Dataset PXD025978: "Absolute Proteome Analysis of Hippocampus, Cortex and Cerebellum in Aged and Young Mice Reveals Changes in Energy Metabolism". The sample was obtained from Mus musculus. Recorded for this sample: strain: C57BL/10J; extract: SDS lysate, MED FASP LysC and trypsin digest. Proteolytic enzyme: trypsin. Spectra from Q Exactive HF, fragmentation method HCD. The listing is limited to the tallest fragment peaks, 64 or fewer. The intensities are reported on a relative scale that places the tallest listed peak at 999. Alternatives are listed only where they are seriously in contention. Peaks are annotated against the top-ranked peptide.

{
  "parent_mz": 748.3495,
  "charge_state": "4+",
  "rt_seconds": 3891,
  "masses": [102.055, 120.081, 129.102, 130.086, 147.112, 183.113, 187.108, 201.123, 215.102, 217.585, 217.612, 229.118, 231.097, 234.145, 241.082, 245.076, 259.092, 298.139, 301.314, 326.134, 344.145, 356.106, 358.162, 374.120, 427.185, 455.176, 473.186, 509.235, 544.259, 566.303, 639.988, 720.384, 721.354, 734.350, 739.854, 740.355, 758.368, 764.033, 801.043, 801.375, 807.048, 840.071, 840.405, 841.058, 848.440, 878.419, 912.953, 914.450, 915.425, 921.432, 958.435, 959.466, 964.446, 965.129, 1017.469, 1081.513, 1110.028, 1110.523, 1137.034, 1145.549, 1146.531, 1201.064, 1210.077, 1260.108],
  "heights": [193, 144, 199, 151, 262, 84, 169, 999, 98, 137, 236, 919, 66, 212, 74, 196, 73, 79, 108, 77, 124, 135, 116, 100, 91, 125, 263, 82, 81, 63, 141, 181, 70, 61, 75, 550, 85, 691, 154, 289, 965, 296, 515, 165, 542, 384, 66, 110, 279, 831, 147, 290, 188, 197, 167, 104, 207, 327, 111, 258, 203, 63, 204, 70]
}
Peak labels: 102.055 E immonium | 120.081 F immonium | 129.102 y(1)-H2O | 130.086 y(1)-NH3 | 147.112 y(1) | 187.108 int VS | 201.123 a(2) | 215.102 int DV | 229.118 b(2) | 231.097 int EE-CO | 234.145 y(2) | 241.082 int EE-H2O | 245.076 int ED | 259.092 int EE | 326.134 int EDV-H2O | 344.145 int EDV | 356.106 int EED-H2O | 358.162 b(3) | 374.120 int EED | 455.176 b(4)-H2O | 473.186 b(4) | 639.988 y(17)(3+) | 721.354 y(19)(3+) | 740.355 y(20)(3+) | 764.033 y(21)(3+) | 807.048 y(22)(3+) | 840.071 y(23)(3+) | 840.405 y(23)(3+) isotope | 878.419 y(24)(3+) | 921.432 y(25)(3+) | 959.466 y(17)(2+) | 964.446 y(26)(3+) | 1081.513 y(19)(2+) | 1110.028 y(20)(2+) | 1110.523 y(20)(2+) isotope | 1137.034 y(21)-NH3(2+) | 1145.549 y(21)(2+) | 1201.064 y(22)-H2O(2+) | 1210.077 y(22)(2+)
What it could be:
  VEEDVEAGEDSGVSRQNSRLFMSSFSK [0.90]
PTMs: none
Theoretical neutral mass: 2989.3723 Da
Explained intensity: 74%
Cleavages seen: 11 of 26
Source protein: 1-phosphatidylinositol 4,5-bisphosphate phosphodiesterase eta-2 (Plch2, A2AP18)
Location: 637-663
Taxon: Mus musculus
Precursor neutral mass: 2989.369 Da